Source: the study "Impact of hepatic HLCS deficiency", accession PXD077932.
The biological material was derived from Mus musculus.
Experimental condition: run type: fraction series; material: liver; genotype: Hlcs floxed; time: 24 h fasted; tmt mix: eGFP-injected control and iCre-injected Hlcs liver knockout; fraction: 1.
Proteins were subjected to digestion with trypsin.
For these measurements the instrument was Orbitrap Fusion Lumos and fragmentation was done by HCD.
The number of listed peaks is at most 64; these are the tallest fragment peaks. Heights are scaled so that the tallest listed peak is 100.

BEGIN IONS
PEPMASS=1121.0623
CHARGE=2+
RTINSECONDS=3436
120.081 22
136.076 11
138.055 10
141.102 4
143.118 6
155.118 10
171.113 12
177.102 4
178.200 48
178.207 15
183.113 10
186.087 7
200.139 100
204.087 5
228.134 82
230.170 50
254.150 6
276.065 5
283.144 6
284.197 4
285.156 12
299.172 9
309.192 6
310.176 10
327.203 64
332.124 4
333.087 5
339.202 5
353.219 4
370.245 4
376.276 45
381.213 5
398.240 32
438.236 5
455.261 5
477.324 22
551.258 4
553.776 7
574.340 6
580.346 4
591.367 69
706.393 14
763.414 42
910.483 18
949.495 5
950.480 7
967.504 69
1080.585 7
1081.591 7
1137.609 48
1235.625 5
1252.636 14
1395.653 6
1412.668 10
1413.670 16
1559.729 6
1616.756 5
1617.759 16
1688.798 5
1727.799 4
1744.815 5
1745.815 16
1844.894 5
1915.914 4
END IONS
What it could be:
* NIVAVGAGFC[Carbamidomethyl]DGLGFGDNTK[TMT6plex], probability 99%
Modified residues: carbamidomethylation on C10 and a TMT 6/10/11-plex tag on K20
Calculated monoisotopic mass: 2240.1099 Da
Explained intensity: 80%
Protein: Glycerol-3-phosphate dehydrogenase [NAD(+)], cytoplasmic (Gpd1, P13707)
Organism: Mus musculus
Observed mass: 2240.110 Da
Assigned peaks: 120.081: immonium F | 143.118: int. VA-28 | 171.113: int. VA | 186.087: int. GAG | 200.139: a2 | 228.134: b2 | 230.170: cleaved tag | 276.065: int. C[Carbamidomethyl]D | 284.197: int. IVA | 285.156: int. VGAG | 299.172: int. AVGA | 309.192: b3-18 | 310.176: b3-17 | 327.203: b3 | 333.087: int. C[Carbamidomethyl]DG | 370.245: a4 | 376.276: y1 | 381.213: b4-17 | 398.240: b4 | 477.324: y2 | 574.340: y3-17 | 591.367: y3 | 706.393: y4 | 763.414: y5 | 910.483: y6 | 949.495: y7-18 | 950.480: y7-17 | 967.504: y7 | 1080.585: y8 | 1081.591: y8 13C | 1137.609: y9 | 1252.636: y10 | 1395.653: y11-17 | 1412.668: y11 | 1413.670: y11 13C | 1559.729: y12 | 1616.756: y13 | 1727.799: y15-17 | 1744.815: y15